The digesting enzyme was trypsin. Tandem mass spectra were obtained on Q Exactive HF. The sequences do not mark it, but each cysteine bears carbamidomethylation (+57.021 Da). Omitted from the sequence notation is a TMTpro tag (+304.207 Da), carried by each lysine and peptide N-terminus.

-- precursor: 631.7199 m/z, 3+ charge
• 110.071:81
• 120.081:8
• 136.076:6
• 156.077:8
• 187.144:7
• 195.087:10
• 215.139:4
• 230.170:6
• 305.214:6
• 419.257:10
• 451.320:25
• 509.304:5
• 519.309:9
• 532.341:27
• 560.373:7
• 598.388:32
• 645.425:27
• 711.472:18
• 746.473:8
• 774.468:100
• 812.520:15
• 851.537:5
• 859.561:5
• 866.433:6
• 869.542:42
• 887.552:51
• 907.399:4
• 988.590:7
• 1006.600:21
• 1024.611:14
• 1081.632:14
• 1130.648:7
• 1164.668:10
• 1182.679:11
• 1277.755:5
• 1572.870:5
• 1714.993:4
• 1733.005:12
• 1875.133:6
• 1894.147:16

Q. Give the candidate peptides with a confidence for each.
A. NLLEIHGTLFK
Certainty: 99%
Competing matches: none

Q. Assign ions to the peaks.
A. 110.071 = imm. H; 120.081 = imm. F; 187.144 = internal TL-CO; 195.087 = internal HG; 215.139 = internal TL; 305.214 = whole tag; 419.257 = b1; 451.320 = y1; 532.341 = b2; 598.388 = y2; 645.425 = b3; 711.472 = y3; 746.473 = a4; 774.468 = b4; 812.520 = y4; 851.537 = y5-H2O; 859.561 = a5; 869.542 = y5; 887.552 = b5; 988.590 = y6-H2O; 1006.600 = y6; 1024.611 = b6; 1081.632 = b7; 1164.668 = b8-H2O; 1182.679 = b8; 1277.755 = b9-H2O

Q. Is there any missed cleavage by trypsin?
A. No missed sites.

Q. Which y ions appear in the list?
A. y1, y2, y3, y4, y5 and y6.

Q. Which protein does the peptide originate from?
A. NAD-dependent protein deacylase sirtuin-5, mitochondrial (Sirt5, Q68FX9), residues 153 to 163.

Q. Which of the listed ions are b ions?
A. b1, b2, b3, b4, b5, b6, b7 and b8.